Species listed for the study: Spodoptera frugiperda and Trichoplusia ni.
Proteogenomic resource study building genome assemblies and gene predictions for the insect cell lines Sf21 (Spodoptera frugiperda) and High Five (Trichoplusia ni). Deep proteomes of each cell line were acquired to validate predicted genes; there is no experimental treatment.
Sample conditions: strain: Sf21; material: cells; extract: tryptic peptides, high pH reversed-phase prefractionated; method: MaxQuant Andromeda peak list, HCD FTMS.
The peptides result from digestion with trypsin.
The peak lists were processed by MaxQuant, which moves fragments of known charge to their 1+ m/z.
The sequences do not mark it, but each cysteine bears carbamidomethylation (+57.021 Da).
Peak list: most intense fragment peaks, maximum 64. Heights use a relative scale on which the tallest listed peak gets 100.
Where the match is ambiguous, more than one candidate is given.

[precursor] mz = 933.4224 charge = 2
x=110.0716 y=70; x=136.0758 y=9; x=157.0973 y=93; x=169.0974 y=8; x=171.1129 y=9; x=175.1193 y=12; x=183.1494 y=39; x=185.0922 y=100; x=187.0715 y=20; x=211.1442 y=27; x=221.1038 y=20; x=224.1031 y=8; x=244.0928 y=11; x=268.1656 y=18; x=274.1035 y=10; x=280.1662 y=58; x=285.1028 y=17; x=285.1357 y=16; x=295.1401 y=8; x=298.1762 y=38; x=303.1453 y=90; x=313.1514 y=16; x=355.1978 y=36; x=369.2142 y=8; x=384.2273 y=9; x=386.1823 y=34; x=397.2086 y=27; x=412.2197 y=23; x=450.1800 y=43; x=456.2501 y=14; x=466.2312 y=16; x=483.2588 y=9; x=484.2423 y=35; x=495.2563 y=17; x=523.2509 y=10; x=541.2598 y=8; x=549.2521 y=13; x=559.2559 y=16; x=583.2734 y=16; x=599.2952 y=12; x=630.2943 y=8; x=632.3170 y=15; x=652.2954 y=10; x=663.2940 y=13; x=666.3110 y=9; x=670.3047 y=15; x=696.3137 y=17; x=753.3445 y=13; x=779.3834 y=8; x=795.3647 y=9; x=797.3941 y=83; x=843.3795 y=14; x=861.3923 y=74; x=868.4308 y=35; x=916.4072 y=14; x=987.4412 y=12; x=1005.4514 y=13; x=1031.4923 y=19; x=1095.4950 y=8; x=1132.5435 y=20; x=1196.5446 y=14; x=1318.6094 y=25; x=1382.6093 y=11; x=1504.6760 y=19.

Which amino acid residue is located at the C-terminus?
Phenylalanine (F)

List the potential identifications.
  SPLGEGETYAPTNVM[Oxidation]HF [99%]

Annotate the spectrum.
m/z 110.0716: immonium H
m/z 136.0758: immonium Y
m/z 157.0973: a2
m/z 169.0974: int(AP)
m/z 171.1129: int(LG)
m/z 183.1494: int(PL-CO)
m/z 185.0922: b2
m/z 187.0715: int(GE)
m/z 211.1442: int(PL)
m/z 244.0928: int(GEG)
m/z 268.1656: int(PLG)
m/z 280.1662: b3-H2O
m/z 285.1028: int(M[Oxidation]H)
m/z 285.1357: y2-H2O
m/z 295.1401: int(PTN-H2O)
m/z 298.1762: b3
m/z 303.1453: y2
m/z 313.1514: int(PTN)
m/z 355.1978: b4
m/z 386.1823: y3-CH4SO
m/z 397.2086: int(PLGE)
m/z 412.2197: int(PTNV)
m/z 450.1800: y3
m/z 466.2312: b5-H2O
m/z 484.2423: b5
m/z 523.2509: b6-H2O
m/z 541.2598: b6
m/z 549.2521: y4
m/z 559.2559: int(PTNVM[Oxidation])
m/z 583.2734: int(PLGEGE)
m/z 599.2952: y5-CH4SO
m/z 652.2954: b7-H2O
m/z 663.2940: y5
m/z 670.3047: b7
m/z 696.3137: int(PTNVM[Oxidation]H)
m/z 753.3445: b8-H2O
m/z 797.3941: y7-CH4SO
m/z 843.3795: y7-H2O
m/z 861.3923: y7
m/z 868.4308: y8-CH4SO
m/z 916.4072: b9-H2O
m/z 987.4412: b10-H2O
m/z 1005.4514: b10
m/z 1031.4923: y9-CH4SO
m/z 1095.4950: y9
m/z 1132.5435: y10-CH4SO
m/z 1196.5446: y10
m/z 1318.6094: y12-CH4SO
m/z 1382.6093: y12
m/z 1504.6760: y14-CH4SO

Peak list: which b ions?
b2, b3, b4, b5, b6, b7 and b10.

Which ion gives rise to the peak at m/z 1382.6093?
m/z 1382.6093 is assigned as y12, that is, the last 12 residues (GETYAPTNVMHF), charge 1+.

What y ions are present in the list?
y2, y3, y4, y5, y7, y9, y10 and y12.

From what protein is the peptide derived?
Cyclic pyranopterin monophosphate synthase-like (LOC126912955, A0A9R0F742, Spodoptera frugiperda), residues 159 to 175.